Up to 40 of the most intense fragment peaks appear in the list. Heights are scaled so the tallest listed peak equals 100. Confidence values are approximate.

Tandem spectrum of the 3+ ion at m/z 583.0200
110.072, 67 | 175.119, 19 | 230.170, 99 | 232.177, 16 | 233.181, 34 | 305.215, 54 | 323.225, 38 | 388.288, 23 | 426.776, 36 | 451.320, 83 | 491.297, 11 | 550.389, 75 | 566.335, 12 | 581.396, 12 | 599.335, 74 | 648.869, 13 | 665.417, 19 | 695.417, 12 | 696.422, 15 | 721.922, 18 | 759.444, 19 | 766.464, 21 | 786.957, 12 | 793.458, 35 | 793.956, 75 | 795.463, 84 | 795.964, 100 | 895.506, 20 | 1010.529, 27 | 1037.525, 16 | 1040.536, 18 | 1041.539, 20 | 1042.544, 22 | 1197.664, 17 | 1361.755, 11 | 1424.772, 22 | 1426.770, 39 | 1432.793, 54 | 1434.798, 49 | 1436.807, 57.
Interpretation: [TMTpro]-K[TMTpro]DETN[Deamidated]VK[TMTpro]
Estimated confidence: secure, 99%
Modifications: a TMTpro tag on the N-terminus, a TMTpro tag on K1, deamidation on N5 and a TMTpro tag on K7
Calculated mass: 1746.0345 Da
Precursor mass error: +2.1 ppm
Share of listed intensity explained: 31%
Cleavages seen: 6 of 6
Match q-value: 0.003
Species: Homo sapiens
Order not shown by the fragments: none
What each peak is:
110.072, 67 unassigned | 175.119, 19 unassigned | 230.170, 99 unassigned | 232.177, 16 unassigned | 233.181, 34 unassigned | 305.215, 54 cleaved tag | 323.225, 38 unassigned | 388.288, 23 unassigned | 426.776, 36 b2++ | 451.320, 83 y1 | 491.297, 11 b3++ | 550.389, 75 y2 | 566.335, 12 unassigned | 581.396, 12 unassigned | 599.335, 74 b5++ | 648.869, 13 b6++ | 665.417, 19 y3 | 695.417, 12 unassigned | 696.422, 15 unassigned | 721.922, 18 unassigned | 759.444, 19 unassigned | 766.464, 21 y4 | 786.957, 12 unassigned | 793.458, 35 unassigned | 793.956, 75 unassigned | 795.463, 84 unassigned | 795.964, 100 unassigned | 895.506, 20 y5 | 1010.529, 27 y6 | 1037.525, 16 unassigned | 1040.536, 18 unassigned | 1041.539, 20 unassigned | 1042.544, 22 unassigned | 1197.664, 17 b5 | 1361.755, 11 unassigned | 1424.772, 22 unassigned | 1426.770, 39 unassigned | 1432.793, 54 unassigned | 1434.798, 49 unassigned | 1436.807, 57 unassigned.

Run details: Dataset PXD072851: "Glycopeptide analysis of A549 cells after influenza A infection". Cells lysed in strong lysis buffer, trypsin digestion, TMT labelling, glycopeptide enrichment with phenylboronic acid beads (glyco proteome), off-line pre-fractionation, nano-LC-MS/MS on Orbitrap (Q Exactive Plus / Exploris 480). Recorded for this sample: organism: Homo sapiens; influenza A virus; strain: A549; material: cells; fraction: F14. Protease: trypsin. Fragmentation = HCD.